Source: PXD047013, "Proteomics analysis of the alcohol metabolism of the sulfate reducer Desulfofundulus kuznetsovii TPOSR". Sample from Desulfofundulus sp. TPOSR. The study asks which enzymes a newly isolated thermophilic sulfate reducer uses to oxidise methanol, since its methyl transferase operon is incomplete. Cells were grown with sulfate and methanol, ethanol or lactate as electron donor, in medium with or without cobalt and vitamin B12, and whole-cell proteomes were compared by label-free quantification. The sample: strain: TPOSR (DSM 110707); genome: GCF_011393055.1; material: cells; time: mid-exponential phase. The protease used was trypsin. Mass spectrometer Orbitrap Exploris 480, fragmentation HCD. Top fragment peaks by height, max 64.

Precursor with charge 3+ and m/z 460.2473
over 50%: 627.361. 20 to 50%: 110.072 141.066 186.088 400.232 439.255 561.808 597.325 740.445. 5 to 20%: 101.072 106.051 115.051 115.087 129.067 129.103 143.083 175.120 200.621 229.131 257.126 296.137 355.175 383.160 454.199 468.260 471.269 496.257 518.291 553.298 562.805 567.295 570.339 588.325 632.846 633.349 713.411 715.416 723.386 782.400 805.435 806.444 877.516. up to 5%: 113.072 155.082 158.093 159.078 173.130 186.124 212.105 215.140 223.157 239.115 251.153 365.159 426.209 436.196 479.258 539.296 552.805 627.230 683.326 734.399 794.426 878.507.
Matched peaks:
y1 +R 175.120
y4 +PGA 400.232
y4++ 200.621
y5 +A 471.269
y6 +V 570.339
y7 +G 627.361
y8 +I 740.445
y9++ +H 439.255
y11++ +GT 518.291
y12++ +S 561.808
y13++ +A 597.325
y14++ +A 632.846
b2 +GG 115.051
b3 +A 186.088
b4 +A 257.126
b14++ 567.295
y2-NH3 229.131
y12-H2O++ 552.805
y12-NH3++ 553.298
y13-H2O++ 588.325
b4-H2O 239.115
a3 158.093
int. GA-CO 101.072
int. AA-CO 115.087
int. GA 129.067
int. AS-H2O 141.066
int. AA 143.083
int. PG 155.082
int. AS 159.078
int. HI-CO 223.157
int. HI 251.153
int. GTH 296.137
imm(H) 110.072
y14++ iso1 633.349
Best hit: GGAASGTHIGVAPGAR (confidence 0.99)
PTMs: none | Formula: C57H95N21O19 | Calculated mass: 1377.7113 Da | Bond coverage: 12 of 15 | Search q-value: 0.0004 | From protein: Bacillopeptidase F (SAMN02745219_03208, A0A1M6LPT4) | Residues: 323-338 | Neutral mass: 1377.720 Da | Residues whose order the peaks leave open: G6-T7, P13-G14